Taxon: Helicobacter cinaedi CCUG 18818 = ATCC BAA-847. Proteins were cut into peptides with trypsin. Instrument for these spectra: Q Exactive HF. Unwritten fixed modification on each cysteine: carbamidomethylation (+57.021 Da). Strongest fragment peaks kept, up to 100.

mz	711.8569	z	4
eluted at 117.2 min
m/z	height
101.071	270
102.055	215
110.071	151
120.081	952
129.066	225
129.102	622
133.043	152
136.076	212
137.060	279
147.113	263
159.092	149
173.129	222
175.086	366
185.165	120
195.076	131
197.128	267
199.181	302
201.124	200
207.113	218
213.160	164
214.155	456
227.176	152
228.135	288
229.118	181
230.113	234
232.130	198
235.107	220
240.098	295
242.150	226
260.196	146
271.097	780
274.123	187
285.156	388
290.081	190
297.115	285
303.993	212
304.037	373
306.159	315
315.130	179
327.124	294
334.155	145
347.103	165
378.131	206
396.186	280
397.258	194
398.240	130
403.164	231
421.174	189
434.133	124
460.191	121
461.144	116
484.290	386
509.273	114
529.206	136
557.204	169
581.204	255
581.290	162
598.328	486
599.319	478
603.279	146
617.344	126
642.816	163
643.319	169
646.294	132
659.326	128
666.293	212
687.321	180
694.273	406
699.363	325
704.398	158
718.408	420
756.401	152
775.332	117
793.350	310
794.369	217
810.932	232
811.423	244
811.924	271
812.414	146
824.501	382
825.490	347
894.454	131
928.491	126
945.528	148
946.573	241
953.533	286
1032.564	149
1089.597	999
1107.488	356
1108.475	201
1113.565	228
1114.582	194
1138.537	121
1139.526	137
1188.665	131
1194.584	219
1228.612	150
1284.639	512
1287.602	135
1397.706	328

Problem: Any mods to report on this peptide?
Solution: None to report.

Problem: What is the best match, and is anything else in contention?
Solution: FSGECIVEQGVQILGNCEIINSHIK [99%]

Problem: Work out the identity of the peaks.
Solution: 101.071 (immonium Q), 102.055 (immonium E), 110.071 (immonium H), 120.081 (immonium F), 129.102 (y1-H2O), 133.043 (immonium C(cam)), 147.113 (y1), 207.113 (a2), 235.107 (b2), 260.196 (y2), 274.123 (b3-H2O), 285.156 (int. QGV), 315.130 (int. EQG), 347.103 (int. GEC), 397.258 (y3), 398.240 (int. GVQI), 403.164 (b4-H2O), 421.174 (b4), 434.133 (int. SGEC), 461.144 (int. GNCE), 484.290 (y4), 581.204 (b5), 598.328 (y5), 642.816 (y11²⁺), 643.319 (y11²⁺ isotope), 666.293 (a6), 694.273 (b6), 699.363 (y12²⁺), 775.332 (b7-H2O), 793.350 (b7), 810.932 (y14-H2O²⁺), 811.423 (y14-NH3²⁺), 811.924 (y14-NH3²⁺ isotope), 824.501 (y7), 953.533 (y8), 1107.488 (b10), 1113.565 (y9), 1284.639 (y11), 1397.706 (y12)

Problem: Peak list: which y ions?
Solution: y1, y2, y3, y4, y5, y7, y8, y9, y11 and y12.

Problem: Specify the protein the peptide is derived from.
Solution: Bifunctional protein GlmU (glmU, A0ABN0BD29), residues 280 to 304.